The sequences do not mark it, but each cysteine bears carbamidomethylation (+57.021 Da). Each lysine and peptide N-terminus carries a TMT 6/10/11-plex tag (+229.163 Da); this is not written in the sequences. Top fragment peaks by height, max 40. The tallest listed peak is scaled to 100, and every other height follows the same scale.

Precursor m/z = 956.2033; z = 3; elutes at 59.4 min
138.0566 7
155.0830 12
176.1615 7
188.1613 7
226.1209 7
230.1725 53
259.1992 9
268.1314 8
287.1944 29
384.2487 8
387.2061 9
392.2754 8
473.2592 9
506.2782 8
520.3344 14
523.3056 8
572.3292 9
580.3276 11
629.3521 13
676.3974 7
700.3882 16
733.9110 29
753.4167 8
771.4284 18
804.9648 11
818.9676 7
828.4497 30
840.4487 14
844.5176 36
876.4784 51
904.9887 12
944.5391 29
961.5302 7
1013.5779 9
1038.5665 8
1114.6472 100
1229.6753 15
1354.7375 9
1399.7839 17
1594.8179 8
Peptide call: GPPGSAGSPGKDGLN[+0.9840]GLPGPIGPPGPR at M+1
P(correct): 90%
Other contenders: none in contention
Modifications: deamidation on N15; Molecular formula: C121[13C]8H207N33[15N]2O38; Source protein: Collagen alpha-1(I) chain (Col1a1, P11087); Position in protein: 1131-1157; Observed mass: 2865.588 Da (M+1 peak)
Ion assignments:
138.0566 7 ?
155.0830 12 int. PG
176.1615 7 ?
188.1613 7 ?
226.1209 7 ?
230.1725 53 whole tag
259.1992 9 a1
268.1314 8 ?
287.1944 29 b1
384.2487 8 b2
387.2061 9 ?
392.2754 8 ?
473.2592 9 ?
506.2782 8 y5-NH3
520.3344 14 ?
523.3056 8 y5
572.3292 9 ?
580.3276 11 y6
629.3521 13 ?
676.3974 7 b11++
700.3882 16 y15++
733.9110 29 b12++
753.4167 8 b7
771.4284 18 ?
804.9648 11 ?
818.9676 7 b14++
828.4497 30 ?
840.4487 14 b8
844.5176 36 ?
876.4784 51 b15++
904.9887 12 b16++
944.5391 29 y10
961.5302 7 b17++
1013.5779 9 y19++
1038.5665 8 b19++
1114.6472 100 y12
1229.6753 15 y13
1354.7375 9 ?
1399.7839 17 y15
1594.8179 8 ?

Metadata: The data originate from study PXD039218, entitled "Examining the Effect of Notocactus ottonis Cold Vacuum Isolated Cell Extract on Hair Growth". Experimental condition: organism: Mus musculus; material: skin; treatment: vehicle (propylene glycol, ethanol, water); time: 1 week; fraction: 4. Proteolysis was carried out with trypsin. Instrument: Q Exactive, HCD.